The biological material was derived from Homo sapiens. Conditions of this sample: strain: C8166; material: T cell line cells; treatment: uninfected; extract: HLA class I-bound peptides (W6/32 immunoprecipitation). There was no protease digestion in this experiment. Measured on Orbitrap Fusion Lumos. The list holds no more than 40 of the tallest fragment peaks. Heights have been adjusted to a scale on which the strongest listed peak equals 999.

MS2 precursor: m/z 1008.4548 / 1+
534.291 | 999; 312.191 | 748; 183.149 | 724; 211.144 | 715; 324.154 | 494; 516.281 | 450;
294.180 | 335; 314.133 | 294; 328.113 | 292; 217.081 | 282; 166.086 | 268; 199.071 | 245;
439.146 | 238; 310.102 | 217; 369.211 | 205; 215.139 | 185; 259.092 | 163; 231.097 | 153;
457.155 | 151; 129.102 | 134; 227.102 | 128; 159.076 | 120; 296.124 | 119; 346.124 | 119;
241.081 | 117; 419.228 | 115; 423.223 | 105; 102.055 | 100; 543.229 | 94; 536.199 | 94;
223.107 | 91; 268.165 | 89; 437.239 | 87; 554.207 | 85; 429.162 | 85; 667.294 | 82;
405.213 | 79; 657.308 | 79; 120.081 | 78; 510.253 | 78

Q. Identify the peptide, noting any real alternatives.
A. EESEPLTGF (firm, 99%)

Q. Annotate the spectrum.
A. 102.055 a1; 120.081 F immonium; 166.086 y1; 223.107 y2; 231.097 a2; 259.092 b2; 294.180 int. PLT-H2O; 296.124 int. SEP-H2O; 312.191 int. PLT; 314.133 int. SEP; 324.154 y3; 346.124 b3; 369.211 int. PLTG; 419.228 y4-H2O; 437.239 y4; 457.155 b4-H2O; 516.281 y5-H2O; 534.291 y5; 554.207 b5-H2O; 667.294 b6-H2O

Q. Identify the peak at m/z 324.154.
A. m/z 324.154 is assigned as y3, that is, the last 3 residues (TGF), charge 1+.

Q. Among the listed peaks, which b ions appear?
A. b2 and b3.

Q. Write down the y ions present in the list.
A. y1, y2, y3, y4 and y5.